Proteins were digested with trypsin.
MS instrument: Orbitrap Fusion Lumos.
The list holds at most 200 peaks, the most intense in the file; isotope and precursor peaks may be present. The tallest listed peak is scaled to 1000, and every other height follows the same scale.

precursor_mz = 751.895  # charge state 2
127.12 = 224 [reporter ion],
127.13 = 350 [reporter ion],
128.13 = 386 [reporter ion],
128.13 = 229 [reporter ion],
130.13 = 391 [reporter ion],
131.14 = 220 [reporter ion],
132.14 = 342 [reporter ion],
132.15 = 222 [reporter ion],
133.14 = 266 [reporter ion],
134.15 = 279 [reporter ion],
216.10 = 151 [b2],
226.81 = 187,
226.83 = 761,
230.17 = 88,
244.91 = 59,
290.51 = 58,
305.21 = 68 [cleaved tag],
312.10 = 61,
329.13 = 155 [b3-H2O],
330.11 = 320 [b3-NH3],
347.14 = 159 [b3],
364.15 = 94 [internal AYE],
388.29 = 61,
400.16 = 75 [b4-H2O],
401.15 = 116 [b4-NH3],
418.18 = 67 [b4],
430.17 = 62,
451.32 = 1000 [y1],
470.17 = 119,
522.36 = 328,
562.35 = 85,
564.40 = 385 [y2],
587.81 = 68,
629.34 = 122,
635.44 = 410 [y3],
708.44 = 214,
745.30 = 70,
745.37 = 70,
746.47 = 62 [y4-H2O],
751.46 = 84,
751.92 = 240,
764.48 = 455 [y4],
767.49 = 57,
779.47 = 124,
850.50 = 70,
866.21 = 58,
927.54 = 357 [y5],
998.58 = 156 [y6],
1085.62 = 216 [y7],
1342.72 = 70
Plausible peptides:
  QSMASAYEAIK[+304.2071] (99%)
PTMs: a TMTpro tag on K11 | Theoretical neutral mass: 1501.7771 Da | Intensity explained: 70% | Measured neutral mass: 1501.775 Da | Stretches of unproven order: Q1-S2